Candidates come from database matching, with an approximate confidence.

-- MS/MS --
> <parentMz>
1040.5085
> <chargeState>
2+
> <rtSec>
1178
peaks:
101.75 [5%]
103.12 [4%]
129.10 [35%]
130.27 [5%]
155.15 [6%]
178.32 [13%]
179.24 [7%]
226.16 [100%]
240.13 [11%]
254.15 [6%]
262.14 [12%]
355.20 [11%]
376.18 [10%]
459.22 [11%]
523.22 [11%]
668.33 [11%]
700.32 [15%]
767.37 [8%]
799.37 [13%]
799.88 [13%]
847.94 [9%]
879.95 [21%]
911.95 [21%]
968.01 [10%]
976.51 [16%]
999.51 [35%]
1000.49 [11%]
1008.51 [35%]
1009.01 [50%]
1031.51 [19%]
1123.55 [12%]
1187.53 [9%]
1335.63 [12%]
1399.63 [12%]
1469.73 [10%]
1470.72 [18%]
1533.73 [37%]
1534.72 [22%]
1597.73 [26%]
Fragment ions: 262.14 = y2; 376.18 = y3; 523.22 = y4; 1187.53 = y9; 1399.63 = y11; 700.32 = y11^2+; 1597.73 = y13; 799.37 = y13^2+; 911.95 = y15^2+; 355.20 = b3; 129.10 = y1-H2O; 459.22 = y4-CH4SO; 1123.55 = y9-CH4SO; 1335.63 = y11-CH4SO; 1533.73 = y13-CH4SO; 767.37 = y13-CH4SO^2+; 879.95 = y15-CH4SO^2+; 240.13 = b2-H2O; 1008.51 = p-CH4SO^2+; 1031.51 = p-H2O^2+; 1009.01 = p-CH4SO^2+ isotope
Best hit: EKPKPTPDYLM(ox)QLM(ox)NDK - high
Mods: oxidation on M11 and oxidation on M14; Error: +0.4 ppm; Matched intensity: 57%; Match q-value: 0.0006; From protein: KH domain-containing RNA-binding protein QKI (QKI, Q96PU8); Organism: Homo sapiens; Residues whose order the peaks leave open: E1-K2, P5-T6, P7-D8, Y9-L13, D16-K17

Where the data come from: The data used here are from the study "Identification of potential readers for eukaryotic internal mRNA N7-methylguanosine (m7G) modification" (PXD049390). The material is from Homo sapiens. Digestion protease: trypsin. The peptides were measured on Orbitrap Fusion Lumos.